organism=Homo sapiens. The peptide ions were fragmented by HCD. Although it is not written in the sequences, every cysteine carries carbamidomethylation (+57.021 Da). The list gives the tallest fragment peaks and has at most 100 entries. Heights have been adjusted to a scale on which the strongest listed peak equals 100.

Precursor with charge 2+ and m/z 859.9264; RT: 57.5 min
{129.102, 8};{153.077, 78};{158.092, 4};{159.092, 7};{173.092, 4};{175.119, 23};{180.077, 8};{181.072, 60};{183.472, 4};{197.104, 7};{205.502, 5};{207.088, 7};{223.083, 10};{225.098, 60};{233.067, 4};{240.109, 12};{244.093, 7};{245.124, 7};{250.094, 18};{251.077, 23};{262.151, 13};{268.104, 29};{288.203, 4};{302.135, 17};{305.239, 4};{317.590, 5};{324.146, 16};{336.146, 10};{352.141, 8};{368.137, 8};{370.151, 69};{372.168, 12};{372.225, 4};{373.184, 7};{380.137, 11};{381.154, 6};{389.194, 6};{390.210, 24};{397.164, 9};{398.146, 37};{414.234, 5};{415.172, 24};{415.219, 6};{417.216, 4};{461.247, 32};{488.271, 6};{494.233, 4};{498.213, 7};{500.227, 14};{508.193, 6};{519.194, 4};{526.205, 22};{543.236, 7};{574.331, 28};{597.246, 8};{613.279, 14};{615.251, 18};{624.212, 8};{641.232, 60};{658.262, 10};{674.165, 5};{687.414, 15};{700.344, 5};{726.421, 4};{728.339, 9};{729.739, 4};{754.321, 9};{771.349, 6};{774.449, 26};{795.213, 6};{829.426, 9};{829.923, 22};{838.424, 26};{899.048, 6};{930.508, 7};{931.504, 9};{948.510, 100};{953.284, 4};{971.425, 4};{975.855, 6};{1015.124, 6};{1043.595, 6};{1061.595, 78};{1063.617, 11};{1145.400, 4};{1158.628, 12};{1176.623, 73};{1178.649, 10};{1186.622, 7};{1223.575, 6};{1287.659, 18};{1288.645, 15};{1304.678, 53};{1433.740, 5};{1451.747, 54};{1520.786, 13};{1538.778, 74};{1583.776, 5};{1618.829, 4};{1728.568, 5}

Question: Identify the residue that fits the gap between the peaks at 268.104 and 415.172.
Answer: The two peaks differ by 147.068; this matches phenylalanine (F), residue mass 147.068.

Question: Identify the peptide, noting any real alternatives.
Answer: [Carbamyl]-HSFQDLSSSILAQSR, probability 99%

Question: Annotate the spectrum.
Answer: 153.077 a1, 158.092 y1-NH3, 175.119 y1, 181.072 b1, 240.109 a2, 244.093 internal-QD, 245.124 y2-NH3, 250.094 b2-H2O, 262.151 y2, 268.104 b2, 373.184 y3-NH3, 390.210 y3, 397.164 b3-H2O, 415.172 b3, 461.247 y4, 526.205 b4-NH3, 543.236 b4, 574.331 y5, 641.232 b5-NH3, 658.262 b5, 687.414 y6, 754.321 b6-NH3, 771.349 b6, 774.449 y7, 930.508 y9-H2O, 948.510 y9, 1061.595 y10, 1176.623 y11, 1287.659 y12-NH3, 1304.678 y12, 1433.740 y13-H2O, 1451.747 y13, 1538.778 y14

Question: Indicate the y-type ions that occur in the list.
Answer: y1, y2, y3, y4, y5, y6, y7, y9, y10, y11, y12, y13 and y14.

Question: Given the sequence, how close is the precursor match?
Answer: From the calculated m/z, 859.9265, an error of -0.1 ppm follows.

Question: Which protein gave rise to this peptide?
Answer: Perilipin-3 (PLIN3, O60664), residues 377 to 391.

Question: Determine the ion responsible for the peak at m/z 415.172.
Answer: Assignment for m/z 415.172: b3, i.e. the first 3 residues (HSF), charge 1+.